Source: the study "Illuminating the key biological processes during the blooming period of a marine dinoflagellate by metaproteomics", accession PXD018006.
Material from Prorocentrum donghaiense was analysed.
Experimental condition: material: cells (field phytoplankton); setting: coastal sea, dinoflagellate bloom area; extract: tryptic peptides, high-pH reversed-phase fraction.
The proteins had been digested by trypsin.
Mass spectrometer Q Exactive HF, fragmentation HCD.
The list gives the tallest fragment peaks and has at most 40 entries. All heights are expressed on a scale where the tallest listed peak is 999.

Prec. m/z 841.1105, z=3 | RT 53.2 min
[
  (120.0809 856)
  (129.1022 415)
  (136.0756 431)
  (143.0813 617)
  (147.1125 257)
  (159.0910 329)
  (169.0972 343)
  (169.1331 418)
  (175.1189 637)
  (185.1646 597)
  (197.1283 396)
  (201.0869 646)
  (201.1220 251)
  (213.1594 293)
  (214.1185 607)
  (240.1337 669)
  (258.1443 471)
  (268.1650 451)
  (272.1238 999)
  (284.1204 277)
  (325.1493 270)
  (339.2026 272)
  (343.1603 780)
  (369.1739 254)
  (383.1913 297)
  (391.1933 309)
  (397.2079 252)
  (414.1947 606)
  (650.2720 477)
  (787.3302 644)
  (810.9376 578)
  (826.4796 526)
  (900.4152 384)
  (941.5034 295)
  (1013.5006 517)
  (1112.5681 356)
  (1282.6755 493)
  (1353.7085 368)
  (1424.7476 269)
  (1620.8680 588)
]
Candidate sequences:
- AAAEAVGSIMPVAAGLVLLHGSDTDR (confidence 99%)
PTMs: none
Chemical formula: C108H181N31O36S
Monoisotopic mass: 2520.3006 Da
Mass error: +3.6 ppm
Share of listed intensity explained: 75%
Cleavages seen: 15 of 25
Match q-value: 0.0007
Protein: Uncharacterized protein (PCOR1329_LOCUS76216, A0ABN9XF80)
Order taken from the database: V6-M10, P11-V12, G15-L16, G21-D23, T24-D25
Peak labels:
m/z 175.1189: y1
m/z 391.1933: y3
m/z 650.2720: y6
m/z 787.3302: y7
m/z 900.4152: y8
m/z 1013.5006: y9
m/z 1112.5681: y10
m/z 1282.6755: y12
m/z 1353.7085: y13
m/z 1424.7476: y14
m/z 1620.8680: y16
m/z 810.9376: y16(2+)
m/z 143.0813: b2
m/z 214.1185: b3
m/z 343.1603: b4
m/z 414.1947: b5
m/z 325.1493: b4-H2O
m/z 169.1331: internal-PV-CO
m/z 185.1646: internal-LV-CO
m/z 197.1283: internal-PV
m/z 201.0869: internal-AE
m/z 201.1220: internal-SI
m/z 213.1594: internal-LV
m/z 240.1337: internal-GSI-H2O
m/z 258.1443: internal-GSI
m/z 268.1650: internal-PVA
m/z 272.1238: internal-AAE
m/z 339.2026: internal-PVAA